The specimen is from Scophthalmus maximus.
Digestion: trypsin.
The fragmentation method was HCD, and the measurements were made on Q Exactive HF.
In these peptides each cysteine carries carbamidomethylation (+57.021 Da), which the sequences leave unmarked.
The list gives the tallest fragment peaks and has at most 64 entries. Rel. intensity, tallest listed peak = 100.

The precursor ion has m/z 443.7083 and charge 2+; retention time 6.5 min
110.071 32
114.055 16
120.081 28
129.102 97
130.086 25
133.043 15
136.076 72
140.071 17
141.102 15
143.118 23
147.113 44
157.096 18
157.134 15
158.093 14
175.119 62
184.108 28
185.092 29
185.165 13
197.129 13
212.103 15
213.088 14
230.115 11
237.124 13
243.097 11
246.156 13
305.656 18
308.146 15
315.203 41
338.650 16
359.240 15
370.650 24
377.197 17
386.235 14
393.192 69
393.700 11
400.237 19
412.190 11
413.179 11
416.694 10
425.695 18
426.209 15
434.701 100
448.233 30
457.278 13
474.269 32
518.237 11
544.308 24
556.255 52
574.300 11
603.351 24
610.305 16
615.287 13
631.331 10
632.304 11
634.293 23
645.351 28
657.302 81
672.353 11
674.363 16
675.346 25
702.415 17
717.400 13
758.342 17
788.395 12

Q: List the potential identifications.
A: QTTYSMR - 0.98

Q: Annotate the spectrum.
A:
136.076 immonium Y
158.093 y1-NH3
175.119 y1
212.103 b2-H2O
213.088 b2-NH3
230.115 b2
393.192 y3
434.701 p-H2O^2
556.255 y4
657.302 y5

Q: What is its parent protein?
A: Putative keratin type I cytoskeletal 18-like isoform 2 (SMAX5B_002699, A0A2U9C280), residues 6 to 12; the same sequence is also encoded elsewhere (other genes: 1).